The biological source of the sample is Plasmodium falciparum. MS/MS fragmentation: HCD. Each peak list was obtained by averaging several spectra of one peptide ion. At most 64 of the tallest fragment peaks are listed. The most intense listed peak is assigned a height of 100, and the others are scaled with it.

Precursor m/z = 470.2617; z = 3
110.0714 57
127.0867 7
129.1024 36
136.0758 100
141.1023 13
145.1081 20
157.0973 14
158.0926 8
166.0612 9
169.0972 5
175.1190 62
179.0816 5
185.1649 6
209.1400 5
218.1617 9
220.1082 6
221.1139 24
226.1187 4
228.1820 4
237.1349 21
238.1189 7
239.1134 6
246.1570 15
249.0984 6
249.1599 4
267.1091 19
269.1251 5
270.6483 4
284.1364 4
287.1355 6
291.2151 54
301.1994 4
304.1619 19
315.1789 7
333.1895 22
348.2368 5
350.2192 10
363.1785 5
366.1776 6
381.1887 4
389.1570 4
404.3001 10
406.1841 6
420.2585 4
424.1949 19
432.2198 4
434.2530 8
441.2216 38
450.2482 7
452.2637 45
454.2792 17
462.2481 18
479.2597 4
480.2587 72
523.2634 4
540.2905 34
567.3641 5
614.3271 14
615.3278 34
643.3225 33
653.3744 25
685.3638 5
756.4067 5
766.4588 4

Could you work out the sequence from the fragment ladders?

The precursor has m/z 470.2617 and charge 3+, which gives a neutral mass of 1407.763 Da.

The y series is read from the C-terminus and starts from water plus a proton (19.018):
y1 175.1190: +156.1012 = R
y2 304.1619: +129.0429 = E
y3 441.2216: +137.0597 = H
y4 540.2905: +99.0689 = V
y5 653.3744: +113.0839 = L/I
y6 766.4588: +113.0844 = L/I
Between the last y ion and the whole peptide (MH+): 642.31 = a gap of unknown composition

Reading the b ions from the N-terminus, with a proton (1.007) as the start:
b1 246.1570: +245.1497 = T with the terminal +144.10
b2 333.1895: +87.0325 = S
b3 480.2587: +147.0692 = F
b4 643.3225: +163.0638 = Y
b5 756.4067: +113.0842 = L/I

We match the spectrum to (itraq4)-TSFYILVHER, calculated mass 1407.763 Da. The masses do not tell L from I, so that choice is not read from the ladders.

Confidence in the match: very high, 99%
Peak identities:
H immonium 110.0714
Y immonium 136.0758
whole tag 145.1081
y1-NH3 158.0926
y1 175.1190
VH-CO internal 209.1400
a1 218.1617
y3²⁺ 221.1139
VH internal 237.1349
HE-CO internal 239.1134
b1 246.1570
HE-H2O internal 249.0984
HE internal 267.1091
y4²⁺ 270.6483
y2-NH3 287.1355
y2 304.1619
b2-H2O 315.1789
b2 333.1895
LVH internal 350.2192
VHE internal 366.1776
y3-NH3 424.1949
y3 441.2216
a3 452.2637
b3-H2O 462.2481
LVHE internal 479.2597
b3 480.2587
y4-NH3 523.2634
y4 540.2905
a4 615.3278
b4 643.3225
y5 653.3744
b5 756.4067
y6 766.4588